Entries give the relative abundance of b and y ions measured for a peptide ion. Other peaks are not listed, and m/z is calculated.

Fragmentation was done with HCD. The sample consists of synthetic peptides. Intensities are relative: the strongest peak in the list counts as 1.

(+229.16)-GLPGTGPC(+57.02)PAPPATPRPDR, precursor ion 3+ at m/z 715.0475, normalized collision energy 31
<peaks>
175.119 0.56 y1
287.192 0.10 b1
320.680 0.06 y5²⁺
371.204 0.03 y6²⁺
387.199 0.10 y3
400.276 0.55 b2
455.249 0.07 y8²⁺
503.775 1.00 y9²⁺
554.350 0.09 b4
587.820 0.36 y11²⁺
640.353 0.03 y5
655.398 0.32 b5
712.419 0.77 b6
716.362 0.14 y13²⁺
741.400 0.03 y6
744.872 0.09 y14²⁺
795.396 0.06 y15²⁺
823.907 0.05 y16²⁺
872.433 0.59 y17²⁺
878.972 0.13 b16²⁺
909.490 0.16 y8
927.498 0.05 b17²⁺
969.503 0.58 b8
985.012 0.65 b18²⁺
1006.543 0.51 y9
1077.580 0.06 y10
1137.592 0.49 b10
1174.633 0.14 y11
</peaks>

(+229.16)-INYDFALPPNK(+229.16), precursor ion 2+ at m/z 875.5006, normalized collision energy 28
<peaks>
343.254 0.12 b1
376.276 0.11 y1
457.297 0.04 b2
490.319 0.01 y2
587.371 0.06 y3
620.361 0.03 b3
684.424 1.00 y4
735.387 0.20 b4
797.508 0.08 y5
868.545 0.04 y6
882.456 0.09 b5
953.493 0.22 b6
1015.614 0.10 y7
1066.577 0.53 b7
1130.641 0.04 y8
1163.630 0.01 b8
1407.747 0.03 y10
</peaks>

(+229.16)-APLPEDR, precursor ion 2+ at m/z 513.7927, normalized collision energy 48
<peaks>
175.119 1.00 y1
258.624 0.01 y4²⁺
290.146 0.41 y2
301.207 0.58 b1
398.260 0.21 b2
419.188 0.02 y3
511.344 0.35 b3
516.241 0.19 y4
629.325 0.04 y5
726.378 0.15 y6
737.440 0.02 b5
</peaks>

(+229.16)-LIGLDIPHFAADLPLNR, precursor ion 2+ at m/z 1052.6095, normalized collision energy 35
<peaks>
175.119 0.09 y1
289.162 0.01 y2
343.254 0.40 b1
456.338 0.19 b2
499.299 0.19 y4
513.360 0.16 b3
544.837 0.03 b8²⁺
577.309 0.01 y10²⁺
612.383 0.86 y5
618.371 0.02 b9²⁺
625.836 0.02 y11²⁺
626.444 0.11 b4
653.890 0.02 b10²⁺
689.408 0.02 b11²⁺
727.410 0.04 y6
741.471 1.00 b5
746.922 0.11 b12²⁺
798.447 0.04 y7
803.464 0.03 b13²⁺
851.990 0.01 b14²⁺
854.555 0.34 b6
869.484 0.07 y8
881.486 0.01 y16²⁺
951.608 0.03 b7
1016.552 0.09 y9
1088.667 0.05 b8
1153.611 0.06 y10
1235.735 0.04 b9
1250.664 0.58 y11
1306.772 0.03 b10
1363.748 0.34 y12
1377.809 0.02 b11
1478.775 0.10 y13
1492.836 0.15 b12
1591.859 0.03 y14
1605.920 0.03 b13
1648.881 0.15 y15
1761.965 0.10 y16
1930.100 0.02 b16
</peaks>

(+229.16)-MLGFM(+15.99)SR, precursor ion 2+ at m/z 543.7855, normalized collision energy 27
<peaks>
175.119 0.80 y1
262.151 0.24 y2
361.211 1.00 b1
474.295 0.53 b2
531.316 0.31 b3
613.276 0.44 y5
678.385 0.77 b4
726.360 0.56 y6
825.420 0.51 b5
912.452 0.36 b6
</peaks>

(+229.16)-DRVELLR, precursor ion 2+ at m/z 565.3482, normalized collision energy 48
<peaks>
175.119 1.00 y1
288.203 0.06 y2
345.197 0.14 b1
365.208 0.22 b4²⁺
393.253 0.09 y6²⁺
401.287 0.14 y3
421.750 0.02 b5²⁺
478.292 0.02 b6²⁺
501.298 0.05 b2
530.330 0.08 y4
600.367 0.01 b3
629.398 0.11 y5
729.409 0.12 b4
842.493 0.02 b5
955.577 0.05 b6
</peaks>

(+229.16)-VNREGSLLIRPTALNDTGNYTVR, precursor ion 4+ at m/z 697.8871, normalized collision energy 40
<peaks>
175.119 0.98 y1
274.187 0.17 y2
300.195 0.21 b3²⁺
329.239 0.19 b1
364.716 0.10 b4²⁺
375.235 0.21 y3
393.227 0.06 b5²⁺
436.743 0.10 b6²⁺
443.282 0.11 b2
456.616 0.10 b10³⁺
493.285 0.30 b7²⁺
522.649 0.05 b12³⁺
538.298 0.22 y4
546.328 0.08 b13³⁺
549.827 0.73 b8²⁺
584.023 0.13 b14³⁺
599.383 0.03 b3
606.369 0.32 b9²⁺
612.304 0.03 y11²⁺
622.037 0.19 b15³⁺
652.341 0.16 y5
660.379 0.81 b16³⁺
684.420 0.10 b10²⁺
709.363 0.57 y6
713.069 0.27 b18³⁺
728.425 0.02 b4
730.722 0.03 y20³⁺
751.083 0.35 b19³⁺
783.470 0.05 b12²⁺
785.447 0.03 b5
810.410 1.00 y7
820.770 0.02 y22³⁺
845.947 0.06 y15²⁺
872.143 0.08 b22³⁺
872.479 0.14 b6
875.530 0.10 b14²⁺
902.489 0.16 y16²⁺
925.437 0.27 y8
932.552 0.10 b15²⁺
959.031 0.08 y17²⁺
985.563 0.05 b7
990.065 0.22 b16²⁺
1002.547 0.06 y18²⁺
1031.058 0.13 y19²⁺
1039.480 0.38 y9
1069.100 0.11 b18²⁺
1095.579 0.11 y20²⁺
1098.647 0.10 b8
1126.121 0.19 b19²⁺
1152.564 0.14 y10
1211.731 0.05 b9
1223.601 0.10 y11
1324.649 0.03 y12
1421.702 0.17 y13
</peaks>

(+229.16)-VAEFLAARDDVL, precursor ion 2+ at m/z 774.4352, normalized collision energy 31
<peaks>
231.170 0.03 y2
329.239 0.32 b1
400.276 0.11 b2
529.318 0.17 b3
544.327 0.10 b8²⁺
601.840 0.18 b9²⁺
617.325 0.02 y5
659.354 1.00 b10²⁺
676.387 0.11 b4
688.362 0.03 y6
708.888 0.22 b11²⁺
759.400 0.06 y7
789.471 0.13 b5
860.508 0.11 b6
872.484 0.04 y8
931.545 0.04 b7
1019.552 0.08 y9
1148.595 0.04 y10
1219.632 0.13 y11
</peaks>

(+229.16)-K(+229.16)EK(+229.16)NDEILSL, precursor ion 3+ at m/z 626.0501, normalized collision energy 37
<peaks>
132.102 0.18 y1
219.134 0.48 y2
332.218 0.02 y3
358.739 0.04 b2²⁺
537.368 0.02 b3²⁺
574.345 0.06 y5
594.389 0.04 b4²⁺
651.903 0.44 b5²⁺
716.424 1.00 b6²⁺
772.966 0.52 b7²⁺
829.508 0.18 b8²⁺
873.024 0.06 b9²⁺
</peaks>